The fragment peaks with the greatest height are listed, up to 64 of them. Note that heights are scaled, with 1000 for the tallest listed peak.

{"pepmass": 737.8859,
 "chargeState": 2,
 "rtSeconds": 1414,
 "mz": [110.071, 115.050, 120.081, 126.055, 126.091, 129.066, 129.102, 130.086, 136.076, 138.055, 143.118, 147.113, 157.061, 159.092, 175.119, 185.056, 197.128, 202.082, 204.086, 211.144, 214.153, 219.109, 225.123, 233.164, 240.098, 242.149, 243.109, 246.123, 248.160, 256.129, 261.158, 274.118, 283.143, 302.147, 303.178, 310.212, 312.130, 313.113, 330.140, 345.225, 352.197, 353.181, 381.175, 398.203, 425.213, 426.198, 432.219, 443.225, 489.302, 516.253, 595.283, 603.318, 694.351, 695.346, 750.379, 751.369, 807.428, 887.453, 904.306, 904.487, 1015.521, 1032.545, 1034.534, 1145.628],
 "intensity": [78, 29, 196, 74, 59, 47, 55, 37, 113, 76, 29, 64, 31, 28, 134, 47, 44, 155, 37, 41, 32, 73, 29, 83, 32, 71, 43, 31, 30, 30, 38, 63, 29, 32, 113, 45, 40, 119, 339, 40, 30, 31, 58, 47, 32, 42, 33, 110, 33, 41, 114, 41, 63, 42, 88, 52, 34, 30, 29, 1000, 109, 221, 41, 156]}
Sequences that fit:
1. SNQLQPIVYEQR, 0.99
Mods: none
Precursor mass error: -0.2 ppm
Explained intensity: 63%
Backbone bonds with an ion: 10 of 11
Measured neutral mass: 1473.757 Da
What each peak is:
175.119 → y1
303.178 → y2
432.219 → y3
595.283 → y4
694.351 → y5
807.428 → y6
904.487 → y7
1032.545 → y8
1145.628 → y9
202.082 → b2
330.140 → b3
443.225 → b4
887.453 → y7-NH3
1015.521 → y8-NH3
185.056 → b2-NH3
312.130 → b3-H2O
313.113 → b3-NH3
425.213 → b4-H2O
426.198 → b4-NH3
302.147 → a3
211.144 → int. PI
214.153 → int. QL-CO
242.149 → int. QL
243.109 → int. NQ
310.212 → int. PIV
136.076 → imm. Y

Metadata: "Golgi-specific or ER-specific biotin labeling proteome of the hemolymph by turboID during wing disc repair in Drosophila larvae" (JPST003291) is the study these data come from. Material from Drosophila melanogaster was analysed. The sample: material: larval hemolymph; genotype: fat body Mgat2-V5-TurboID (Golgi-targeted); treatment: wing disc ablation. Digestion of the proteins employed trypsin. Mass spectrometer: Q Exactive. Fragmentation method: HCD.